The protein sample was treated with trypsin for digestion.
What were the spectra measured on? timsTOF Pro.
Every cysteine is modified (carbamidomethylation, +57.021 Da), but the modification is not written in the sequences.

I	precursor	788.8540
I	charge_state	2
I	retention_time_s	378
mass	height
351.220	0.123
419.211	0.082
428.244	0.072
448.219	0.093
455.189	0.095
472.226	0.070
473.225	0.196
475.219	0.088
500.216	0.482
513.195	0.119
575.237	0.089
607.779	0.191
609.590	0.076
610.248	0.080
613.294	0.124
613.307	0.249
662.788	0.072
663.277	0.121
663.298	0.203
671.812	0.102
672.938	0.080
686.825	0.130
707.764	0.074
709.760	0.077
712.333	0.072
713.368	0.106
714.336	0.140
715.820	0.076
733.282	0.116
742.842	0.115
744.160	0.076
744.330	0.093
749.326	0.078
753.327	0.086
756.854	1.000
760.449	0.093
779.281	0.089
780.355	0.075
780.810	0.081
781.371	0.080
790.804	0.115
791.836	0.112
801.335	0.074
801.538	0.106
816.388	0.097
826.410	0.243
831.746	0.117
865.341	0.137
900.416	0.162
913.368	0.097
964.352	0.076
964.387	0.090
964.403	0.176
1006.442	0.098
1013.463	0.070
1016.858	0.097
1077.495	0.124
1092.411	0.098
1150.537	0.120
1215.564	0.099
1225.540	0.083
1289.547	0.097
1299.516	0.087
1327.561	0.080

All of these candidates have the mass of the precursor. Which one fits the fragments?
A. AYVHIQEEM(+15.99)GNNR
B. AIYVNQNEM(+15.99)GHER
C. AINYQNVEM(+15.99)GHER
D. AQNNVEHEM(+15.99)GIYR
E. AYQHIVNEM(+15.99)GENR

Candidate E: AYQHIVNEM(+15.99)GENR. Matched b and y ions per candidate: 2 for A, 0 for B, 0 for C, 0 for D and 9 for E.

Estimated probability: 99%
Annotated peaks: 472.226 a4 | 475.219 y4 | 500.216 b4 | 607.779 y10^2 | 613.307 b5 | 663.298 y11-NH3^2 | 671.812 y11^2 | 733.282 y6-H2O | 744.330 y12-H2O^2 | 753.327 y12^2 | 756.854 prec-CH4SO^2 | 780.355 prec-NH3^2 | 826.410 b7 | 865.341 y7 | 900.416 y8-CH4SO | 964.403 y8 | 1077.495 y9